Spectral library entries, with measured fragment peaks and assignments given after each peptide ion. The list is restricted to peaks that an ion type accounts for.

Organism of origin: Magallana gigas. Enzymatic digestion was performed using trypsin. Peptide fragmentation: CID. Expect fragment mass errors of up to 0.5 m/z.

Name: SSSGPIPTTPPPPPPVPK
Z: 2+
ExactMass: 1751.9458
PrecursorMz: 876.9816
ions:
- [501.30, 3, "a6"]
- [511.21, 8, "b6-H2O"]
- [529.17, 11, "b6"]
- [613.01, 12, "y12^2+"]
- [634.38, 4, "y6"]
- [717.88, 3, "y14^2+"]
- [727.41, 5, "b8"]
- [731.47, 8, "y7"]
- [732.51, 5, "y7 isotope"]
- [746.42, 9, "y15^2+"]
- [789.83, 10, "y16^2+"]
- [810.40, 16, "b9-H2O"]
- [828.47, 31, "y8"]
- [829.50, 9, "y8 isotope"]
- [925.52, 66, "y9"]
- [926.52, 27, "y9 isotope"]
- [1026.56, 12, "y10"]
- [1027.54, 6, "y10 isotope"]
- [1224.69, 100, "y12"]
- [1225.68, 51, "y12 isotope"]
Conf.: high

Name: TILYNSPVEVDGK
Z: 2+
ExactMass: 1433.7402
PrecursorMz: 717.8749
ions:
- [319.16, 16, "y3"]
- [328.25, 17, "b3"]
- [491.11, 13, "b4"]
- [547.21, 14, "y5"]
- [605.34, 12, "b5"]
- [610.84, 100, "y11^2+"]
- [674.24, 16, "b6-H2O"]
- [675.32, 17, "b6-NH3"]
- [708.65, 96, "precursor-H2O^2+"]
- [743.33, 39, "y7"]
- [830.42, 67, "y8"]
- [831.40, 20, "y8 isotope"]
- [944.40, 86, "y9"]
- [945.47, 25, "y9 isotope"]
- [1017.45, 12, "b9"]
- [1107.45, 59, "y10"]
- [1108.45, 25, "y10 isotope"]
- [1116.54, 15, "b10"]
- [1220.52, 62, "y11"]
- [1221.55, 21, "y11 isotope"]
Conf.: high